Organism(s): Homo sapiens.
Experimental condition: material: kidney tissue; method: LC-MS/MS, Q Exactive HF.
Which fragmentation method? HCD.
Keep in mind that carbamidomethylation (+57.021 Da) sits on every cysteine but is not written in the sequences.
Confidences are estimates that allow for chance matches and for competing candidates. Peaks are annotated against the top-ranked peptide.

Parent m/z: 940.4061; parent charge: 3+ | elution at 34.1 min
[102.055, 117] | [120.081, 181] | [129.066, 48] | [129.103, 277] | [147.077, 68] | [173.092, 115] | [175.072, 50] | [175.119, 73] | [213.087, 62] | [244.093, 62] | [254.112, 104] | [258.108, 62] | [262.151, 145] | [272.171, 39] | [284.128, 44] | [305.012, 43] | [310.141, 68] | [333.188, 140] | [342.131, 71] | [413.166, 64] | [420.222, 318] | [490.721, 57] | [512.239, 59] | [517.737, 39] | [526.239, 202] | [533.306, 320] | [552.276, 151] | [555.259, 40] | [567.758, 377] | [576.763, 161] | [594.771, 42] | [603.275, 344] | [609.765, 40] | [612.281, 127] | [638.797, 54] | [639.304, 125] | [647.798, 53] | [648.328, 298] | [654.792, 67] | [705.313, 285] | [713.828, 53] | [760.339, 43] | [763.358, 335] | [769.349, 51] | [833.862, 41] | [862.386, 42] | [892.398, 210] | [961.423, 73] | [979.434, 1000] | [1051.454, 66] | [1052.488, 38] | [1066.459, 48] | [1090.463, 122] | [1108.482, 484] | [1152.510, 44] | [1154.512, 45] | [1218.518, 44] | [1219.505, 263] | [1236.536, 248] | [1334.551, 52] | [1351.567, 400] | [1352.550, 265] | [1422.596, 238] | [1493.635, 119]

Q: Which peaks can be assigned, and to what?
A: 102.055 [immonium E], 147.077 [a2], 173.092 [AT internal], 175.072 [b2], 175.119 [y1], 213.087 [PD internal], 244.093 [DQ internal], 254.112 [b3-H2O], 258.108 [QE internal], 262.151 [y2], 310.141 [PPD internal], 333.188 [y3], 342.131 [PDE internal], 413.166 [PDEA internal], 420.222 [y4], 533.306 [y5], 552.276 [PPDNK internal], 609.765 [y11-H2O^2+], 648.328 [y6], 654.792 [b13-H2O^2+], 763.358 [y7], 892.398 [y8], 961.423 [y9-H2O], 979.434 [y9], 1090.463 [y10-H2O], 1108.482 [y10], 1154.512 [b11], 1218.518 [y11-H2O], 1219.505 [y11-NH3], 1236.536 [y11], 1334.551 [y12-NH3], 1351.567 [y12], 1422.596 [y13], 1493.635 [y14]

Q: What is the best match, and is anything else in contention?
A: SSPPDNKSPDEATAADQESEDDLSASR [almost certain]

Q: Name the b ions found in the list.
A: b2 and b11.

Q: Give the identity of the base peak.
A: The peak at m/z 979.434 is the ion y9, which here means the last 9 residues (SEDDLSASR), charge 1+.